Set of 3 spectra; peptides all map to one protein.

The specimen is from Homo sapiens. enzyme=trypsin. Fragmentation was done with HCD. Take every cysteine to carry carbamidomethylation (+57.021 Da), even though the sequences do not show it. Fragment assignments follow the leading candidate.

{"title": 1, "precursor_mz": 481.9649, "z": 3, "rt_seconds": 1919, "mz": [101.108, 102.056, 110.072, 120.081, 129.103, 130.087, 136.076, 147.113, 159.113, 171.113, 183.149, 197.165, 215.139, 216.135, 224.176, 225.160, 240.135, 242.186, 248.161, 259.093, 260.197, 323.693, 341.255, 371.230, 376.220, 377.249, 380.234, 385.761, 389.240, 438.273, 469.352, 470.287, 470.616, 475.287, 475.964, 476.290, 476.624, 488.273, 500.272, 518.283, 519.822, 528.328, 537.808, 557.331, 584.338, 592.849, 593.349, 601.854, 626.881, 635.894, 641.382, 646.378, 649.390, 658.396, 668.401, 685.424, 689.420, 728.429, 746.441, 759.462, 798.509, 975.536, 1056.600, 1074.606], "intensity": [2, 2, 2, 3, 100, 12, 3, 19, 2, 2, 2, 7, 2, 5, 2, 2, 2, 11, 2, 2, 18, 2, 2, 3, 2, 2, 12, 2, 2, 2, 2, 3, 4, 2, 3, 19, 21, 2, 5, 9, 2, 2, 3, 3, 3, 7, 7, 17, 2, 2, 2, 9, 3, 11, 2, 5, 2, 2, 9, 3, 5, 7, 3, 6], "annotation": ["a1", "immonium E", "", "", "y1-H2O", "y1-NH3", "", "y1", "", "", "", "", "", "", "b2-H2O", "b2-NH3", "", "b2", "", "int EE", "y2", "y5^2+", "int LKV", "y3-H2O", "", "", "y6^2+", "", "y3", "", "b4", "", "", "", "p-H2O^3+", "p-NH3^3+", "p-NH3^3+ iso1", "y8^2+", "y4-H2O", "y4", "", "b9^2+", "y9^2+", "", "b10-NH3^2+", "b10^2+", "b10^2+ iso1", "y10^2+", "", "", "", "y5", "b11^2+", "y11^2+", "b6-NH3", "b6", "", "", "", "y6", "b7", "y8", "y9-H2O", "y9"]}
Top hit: KLKVSELKEELK
Assignment confidence: firm, 99%

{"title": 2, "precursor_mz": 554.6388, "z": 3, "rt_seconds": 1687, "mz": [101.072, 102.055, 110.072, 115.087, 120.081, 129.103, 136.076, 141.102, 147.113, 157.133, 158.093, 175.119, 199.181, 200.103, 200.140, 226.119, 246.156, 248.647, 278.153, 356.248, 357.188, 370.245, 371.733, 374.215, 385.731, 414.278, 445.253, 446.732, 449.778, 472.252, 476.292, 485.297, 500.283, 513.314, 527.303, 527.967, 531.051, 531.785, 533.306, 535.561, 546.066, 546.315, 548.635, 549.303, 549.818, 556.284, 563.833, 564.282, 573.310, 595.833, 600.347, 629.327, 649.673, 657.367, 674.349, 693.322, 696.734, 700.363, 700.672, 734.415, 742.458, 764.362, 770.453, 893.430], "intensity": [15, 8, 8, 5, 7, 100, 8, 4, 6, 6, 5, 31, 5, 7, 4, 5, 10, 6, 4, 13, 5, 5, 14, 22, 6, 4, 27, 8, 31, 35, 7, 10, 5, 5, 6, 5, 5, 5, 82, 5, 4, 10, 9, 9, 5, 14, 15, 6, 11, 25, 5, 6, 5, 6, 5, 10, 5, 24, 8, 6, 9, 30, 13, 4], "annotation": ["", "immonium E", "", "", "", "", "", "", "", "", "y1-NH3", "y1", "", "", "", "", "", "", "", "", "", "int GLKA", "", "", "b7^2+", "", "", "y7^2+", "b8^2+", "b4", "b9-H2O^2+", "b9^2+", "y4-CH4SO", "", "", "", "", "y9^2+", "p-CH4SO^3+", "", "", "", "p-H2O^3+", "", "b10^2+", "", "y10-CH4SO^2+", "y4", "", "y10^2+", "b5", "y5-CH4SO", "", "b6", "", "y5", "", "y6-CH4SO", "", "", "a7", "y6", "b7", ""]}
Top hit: RLSDKGLKAELM[Oxidation]ER
Assignment confidence: firm, 99%
Probable co-eluting peptide: KIRDILAQVKQQHQKGQSNQAQAR (5+), giving y2 at 246.16, y3 at 374.22, y4 at 445.25, b4 at 513.31, y5 at 573.31

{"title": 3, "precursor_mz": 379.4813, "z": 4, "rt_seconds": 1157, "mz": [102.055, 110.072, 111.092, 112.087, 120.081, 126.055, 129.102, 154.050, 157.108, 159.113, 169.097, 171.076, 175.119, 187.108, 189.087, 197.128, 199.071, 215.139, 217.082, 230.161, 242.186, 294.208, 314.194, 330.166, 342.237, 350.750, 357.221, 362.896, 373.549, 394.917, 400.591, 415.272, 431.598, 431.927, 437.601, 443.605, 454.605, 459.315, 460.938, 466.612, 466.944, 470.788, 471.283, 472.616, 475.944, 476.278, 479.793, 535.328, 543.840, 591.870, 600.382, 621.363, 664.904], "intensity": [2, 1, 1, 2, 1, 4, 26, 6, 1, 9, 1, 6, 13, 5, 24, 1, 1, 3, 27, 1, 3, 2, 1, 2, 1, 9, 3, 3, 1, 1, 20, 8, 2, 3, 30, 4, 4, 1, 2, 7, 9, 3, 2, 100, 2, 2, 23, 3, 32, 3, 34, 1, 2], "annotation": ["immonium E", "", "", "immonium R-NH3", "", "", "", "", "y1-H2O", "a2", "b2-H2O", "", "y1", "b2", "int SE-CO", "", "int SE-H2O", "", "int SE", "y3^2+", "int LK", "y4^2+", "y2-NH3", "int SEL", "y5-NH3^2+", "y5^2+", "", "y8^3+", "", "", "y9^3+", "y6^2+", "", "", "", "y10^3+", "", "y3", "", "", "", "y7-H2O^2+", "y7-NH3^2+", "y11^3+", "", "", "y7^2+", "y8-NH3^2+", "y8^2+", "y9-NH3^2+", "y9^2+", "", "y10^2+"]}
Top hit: VSELKEELKKRR
Assignment confidence: firm, 99%

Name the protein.
Heterogeneous nuclear ribonucleoprotein U (HNRNPU, Q00839).

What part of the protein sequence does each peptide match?
KLKVSELKEELK (10-21), VSELKEELKKRR (13-24), RLSDKGLKAELMER (24-37).

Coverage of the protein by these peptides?
Of 825 residues, they cover 28 (3%).